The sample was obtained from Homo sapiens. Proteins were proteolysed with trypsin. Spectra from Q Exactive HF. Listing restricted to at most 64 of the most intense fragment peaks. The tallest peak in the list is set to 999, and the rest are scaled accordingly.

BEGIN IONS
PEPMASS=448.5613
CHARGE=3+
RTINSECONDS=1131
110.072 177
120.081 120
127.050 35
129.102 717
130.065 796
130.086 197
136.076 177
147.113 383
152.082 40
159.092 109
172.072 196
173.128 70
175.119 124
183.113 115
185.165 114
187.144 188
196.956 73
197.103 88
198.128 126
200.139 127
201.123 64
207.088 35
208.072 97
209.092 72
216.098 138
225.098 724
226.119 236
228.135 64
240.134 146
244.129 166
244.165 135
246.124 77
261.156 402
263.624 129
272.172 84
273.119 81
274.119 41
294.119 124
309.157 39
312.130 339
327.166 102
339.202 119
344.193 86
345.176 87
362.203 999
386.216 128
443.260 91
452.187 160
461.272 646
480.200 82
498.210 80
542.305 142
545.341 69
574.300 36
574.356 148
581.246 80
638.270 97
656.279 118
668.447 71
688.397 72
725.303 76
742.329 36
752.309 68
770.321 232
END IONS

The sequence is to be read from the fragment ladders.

The precursor at m/z 448.5613 with charge 3+ has a neutral mass of 1342.662 Da.

y ions read from the C-terminal end; the starting point is water plus a proton (19.018):
y1 147.113: +128.095 = K
y2 261.156: +114.043 = N
y3 362.203: +101.047 = T
y4 461.272: +99.069 = V
y5 574.356: +113.084 = L/I
y6 688.397: +114.041 = N
From: last y ion; to: whole peptide (MH+); difference: 655.27 = a gap (residues unknown)

Series: b; read from: N-terminus; start: a proton (1.007):
b2 225.098: +224.091 = a gap that fits H + S (order open)
b3 312.130: +87.032 = S
b4 498.210: +186.080 = W
b6 656.279: +158.069 = a gap that fits A + S, or G + T (order open)
b7 770.321: +114.042 = N

Partial sequence: (224.091 Da)SW(158.069 Da)NLVTNK. I and L are not distinguished.

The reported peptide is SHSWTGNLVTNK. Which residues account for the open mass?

224.091: SH, 224.091 by calculation
158.069: TG, 158.069 by calculation
Total: 1342.663 Da calculated, 1342.662 Da from the precursor.

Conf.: 99%
Annotated peaks:
110.072  Imm-H
129.102  y1-H2O
130.086  y1-NH3
147.113  y1
159.092  Imm-W
172.072  internal GN
173.128  internal VT-CO
183.113  internal VT-H2O
197.103  a2
200.139  internal NL-CO
201.123  internal VT
207.088  b2-H2O
216.098  internal TN
225.098  b2
228.135  internal NL
244.129  y2-NH3
246.124  internal SW-CO
261.156  y2
273.119  internal TGN
274.119  internal SW
294.119  b3-H2O
312.130  b3
344.193  y3-H2O
345.176  y3-NH3
362.203  y3
443.260  y4-H2O
461.272  y4
480.200  b4-H2O
498.210  b4
574.356  y5
581.246  b5-H2O
638.270  b6-H2O
656.279  b6
688.397  y6
742.329  a7
752.309  b7-H2O
770.321  b7